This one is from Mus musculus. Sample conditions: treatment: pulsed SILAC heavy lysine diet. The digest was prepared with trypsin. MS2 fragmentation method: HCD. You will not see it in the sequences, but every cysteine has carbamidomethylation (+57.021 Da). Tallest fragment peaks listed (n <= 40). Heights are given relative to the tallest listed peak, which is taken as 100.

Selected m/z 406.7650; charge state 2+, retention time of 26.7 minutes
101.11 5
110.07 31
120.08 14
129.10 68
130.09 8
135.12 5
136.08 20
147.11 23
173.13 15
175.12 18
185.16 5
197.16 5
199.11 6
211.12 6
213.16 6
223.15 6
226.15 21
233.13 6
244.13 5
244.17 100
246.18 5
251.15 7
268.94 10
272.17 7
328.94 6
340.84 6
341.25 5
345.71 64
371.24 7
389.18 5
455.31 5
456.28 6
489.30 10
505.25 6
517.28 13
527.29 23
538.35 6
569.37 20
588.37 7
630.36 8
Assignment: KVLLDPK
Assignment confidence: 90%
Precursor mass error: -1.6 ppm | Bonds covered: 3 of 6 | Precursor neutral mass: 811.515 Da
Peak labels:
147.11	y1
244.17	y2
341.25	b3
569.37	b5
129.10	y1-H2O
130.09	y1-NH3
226.15	y2-H2O
101.11	a1